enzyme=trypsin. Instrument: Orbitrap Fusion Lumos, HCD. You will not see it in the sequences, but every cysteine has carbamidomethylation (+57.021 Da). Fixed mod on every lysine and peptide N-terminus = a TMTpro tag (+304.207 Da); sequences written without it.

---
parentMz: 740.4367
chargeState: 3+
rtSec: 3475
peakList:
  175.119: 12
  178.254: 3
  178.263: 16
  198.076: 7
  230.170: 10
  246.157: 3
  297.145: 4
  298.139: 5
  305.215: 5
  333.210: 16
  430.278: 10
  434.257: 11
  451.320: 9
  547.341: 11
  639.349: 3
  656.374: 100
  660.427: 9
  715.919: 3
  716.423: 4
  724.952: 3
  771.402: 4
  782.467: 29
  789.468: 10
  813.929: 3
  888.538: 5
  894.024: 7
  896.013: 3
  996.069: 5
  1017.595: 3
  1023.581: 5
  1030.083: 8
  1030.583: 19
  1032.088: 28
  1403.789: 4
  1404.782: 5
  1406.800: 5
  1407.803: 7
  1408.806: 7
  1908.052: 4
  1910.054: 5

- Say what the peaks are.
  175.119	y1 +R
246.157	y2 +A
430.278	y4 +AL
656.374	y6 +PE
771.402	y7 +D
715.919	y10++ +VQK
434.257	b1 +E
547.341	b2 +I
660.427	b3 +I
789.468	b4 +E
888.538	b5 +V
724.952	b7++ +QK
782.467	b8++ +D
639.349	y6-NH3
298.139	int PEA
305.215	tag ion
716.423	y10++ 13C

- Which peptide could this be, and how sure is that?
  EIIEVQKDPEALAR
How sure: 0.99
Other contenders: none close